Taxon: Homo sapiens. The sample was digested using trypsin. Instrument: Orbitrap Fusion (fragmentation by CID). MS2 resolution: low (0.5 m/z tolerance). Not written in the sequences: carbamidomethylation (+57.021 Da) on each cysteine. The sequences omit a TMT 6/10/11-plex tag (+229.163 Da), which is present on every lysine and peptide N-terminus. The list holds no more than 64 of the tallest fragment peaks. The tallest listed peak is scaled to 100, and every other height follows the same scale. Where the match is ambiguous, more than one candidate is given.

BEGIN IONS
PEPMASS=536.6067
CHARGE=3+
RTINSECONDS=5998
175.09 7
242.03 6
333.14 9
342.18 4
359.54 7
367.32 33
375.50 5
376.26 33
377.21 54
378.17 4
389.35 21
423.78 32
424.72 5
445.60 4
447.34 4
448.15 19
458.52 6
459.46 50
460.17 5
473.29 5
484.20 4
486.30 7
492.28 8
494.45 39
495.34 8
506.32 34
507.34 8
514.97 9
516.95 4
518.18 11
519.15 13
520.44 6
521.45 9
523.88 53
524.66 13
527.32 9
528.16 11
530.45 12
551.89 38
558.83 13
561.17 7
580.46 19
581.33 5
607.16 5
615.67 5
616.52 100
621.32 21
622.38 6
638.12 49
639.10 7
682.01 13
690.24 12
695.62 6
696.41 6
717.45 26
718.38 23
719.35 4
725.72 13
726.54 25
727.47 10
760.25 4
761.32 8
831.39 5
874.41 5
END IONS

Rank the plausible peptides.
1) FEDRLPEDMAR (prob. 99%)

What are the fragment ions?
175.09 is y1+, 492.28 is y4+, 831.39 is y7+, 551.89 is y9++, 506.32 is b2+, 389.35 is b4++, 558.83 is b7++, 682.01 is b9++, 717.45 is b10++, 377.21 is y3+ or b1+, 494.45 is y8++ or b6++, 616.52 is b8++ or y10++, 621.32 is y5+ or b3+, 507.34 is b2+ isotope

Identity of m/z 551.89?
The m/z 551.89 peak is y9++, meaning the last 9 residues (DRLPEDMAR), charge 2+.